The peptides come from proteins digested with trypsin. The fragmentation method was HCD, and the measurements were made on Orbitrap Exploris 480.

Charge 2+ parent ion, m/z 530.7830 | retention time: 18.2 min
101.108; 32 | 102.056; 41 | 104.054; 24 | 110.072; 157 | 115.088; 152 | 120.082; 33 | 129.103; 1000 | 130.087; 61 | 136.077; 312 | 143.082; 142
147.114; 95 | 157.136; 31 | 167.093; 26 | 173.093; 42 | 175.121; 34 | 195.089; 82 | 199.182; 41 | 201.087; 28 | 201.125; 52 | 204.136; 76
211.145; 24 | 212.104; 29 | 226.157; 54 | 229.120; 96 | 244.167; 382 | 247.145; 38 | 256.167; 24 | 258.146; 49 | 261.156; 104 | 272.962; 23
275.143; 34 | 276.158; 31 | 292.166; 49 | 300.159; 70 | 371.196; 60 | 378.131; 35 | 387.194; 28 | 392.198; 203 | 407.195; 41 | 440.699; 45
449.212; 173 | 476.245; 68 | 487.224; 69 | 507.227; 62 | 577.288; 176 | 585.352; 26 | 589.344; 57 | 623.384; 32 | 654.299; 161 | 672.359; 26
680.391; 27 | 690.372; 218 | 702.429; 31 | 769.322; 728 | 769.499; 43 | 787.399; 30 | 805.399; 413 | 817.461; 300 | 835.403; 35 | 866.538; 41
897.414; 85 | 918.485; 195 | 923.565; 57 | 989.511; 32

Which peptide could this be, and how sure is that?
AALDLTAEEK (secure, 99%)

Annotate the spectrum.
129.10 is y1-H2O+, 805.40 is y7+, 690.37 is y6+, 918.49 is y8+, 577.29 is y5+, 115.09 is a2+, 143.08 is b2+, 147.11 is y1+, 300.16 is internal ALD, 130.09 is y1-NH3+, 371.20 is b4+, 258.15 is y2-H2O+, 102.06 is imm. E, 101.11 is imm. K, 276.16 is y2+, 387.19 is y3-H2O+, 672.36 is y6-H2O+, 256.17 is b3+

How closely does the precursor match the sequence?
Computed m/z 530.7797, giving +6.3 ppm error.

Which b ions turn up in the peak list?
b2, b3 and b4.

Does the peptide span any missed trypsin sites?
It has none.

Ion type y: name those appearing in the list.
y1, y2, y5, y6, y7 and y8.